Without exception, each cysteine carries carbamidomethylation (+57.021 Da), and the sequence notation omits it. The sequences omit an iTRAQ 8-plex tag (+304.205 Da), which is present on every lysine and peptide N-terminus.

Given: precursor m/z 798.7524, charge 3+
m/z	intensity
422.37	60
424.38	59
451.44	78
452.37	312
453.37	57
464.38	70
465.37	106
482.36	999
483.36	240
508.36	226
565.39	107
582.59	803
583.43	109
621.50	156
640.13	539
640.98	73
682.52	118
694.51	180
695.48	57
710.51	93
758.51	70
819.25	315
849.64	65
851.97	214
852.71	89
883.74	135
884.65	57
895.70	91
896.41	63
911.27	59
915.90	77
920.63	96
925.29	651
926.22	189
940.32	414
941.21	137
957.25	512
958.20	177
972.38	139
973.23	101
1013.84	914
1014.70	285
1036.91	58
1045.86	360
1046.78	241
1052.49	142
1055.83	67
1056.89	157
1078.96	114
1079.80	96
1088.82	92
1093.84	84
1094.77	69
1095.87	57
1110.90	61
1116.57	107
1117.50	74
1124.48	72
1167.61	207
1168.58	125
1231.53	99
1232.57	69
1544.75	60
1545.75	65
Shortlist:
* FLEM(ox)CDDLLARVEPPLR (very high)
Mods: oxidation on M4; Formula: C98[13C]7H172N27[15N]O31S2; Precursor error: -1.5 ppm; Intensity explained: 43%; Bond coverage: 8 of 16; From protein: Heat shock 70 kDa protein 4 (Hspa4, O88600); Precursor neutral mass: 2393.235 Da
Fragment annotation:
422.37	60	?
424.38	59	a1
451.44	78	?
452.37	312	b1
453.37	57	b1 M+1
464.38	70	y4-H2O
465.37	106	y4-NH3 or y12^3+
482.36	999	y4
483.36	240	y4 M+1
508.36	226	?
565.39	107	b2
582.59	803	y10^2+
583.43	109	?
621.50	156	?
640.13	539	y11^2+
640.98	73	?
682.52	118	?
694.51	180	b3
695.48	57	b3 M+1
710.51	93	y6
758.51	70	?
819.25	315	?
849.64	65	y7-NH3
851.97	214	?
852.71	89	?
883.74	135	b12-H2O^2+
884.65	57	?
895.70	91	?
896.41	63	?
911.27	59	?
915.90	77	y15^2+
920.63	96	y8-NH3
925.29	651	?
926.22	189	?
940.32	414	?
941.21	137	?
957.25	512	b13^2+
958.20	177	?
972.38	139	y16^2+
973.23	101	?
1013.84	914	?
1014.70	285	?
1036.91	58	?
1045.86	360	?
1046.78	241	?
1052.49	142	?
1055.83	67	?
1056.89	157	?
1078.96	114	?
1079.80	96	?
1088.82	92	?
1093.84	84	?
1094.77	69	?
1095.87	57	?
1110.90	61	b16^2+
1116.57	107	b6
1117.50	74	b6 M+1
1124.48	72	?
1167.61	207	?
1168.58	125	?
1231.53	99	b7
1232.57	69	b7 M+1
1544.75	60	?
1545.75	65	?

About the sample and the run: The sample was taken from Rattus rattus. enzyme=trypsin. Instrument: LTQ Orbitrap Velos; fragmentation: CID. The fragment scans are low resolution (about ±0.5 m/z).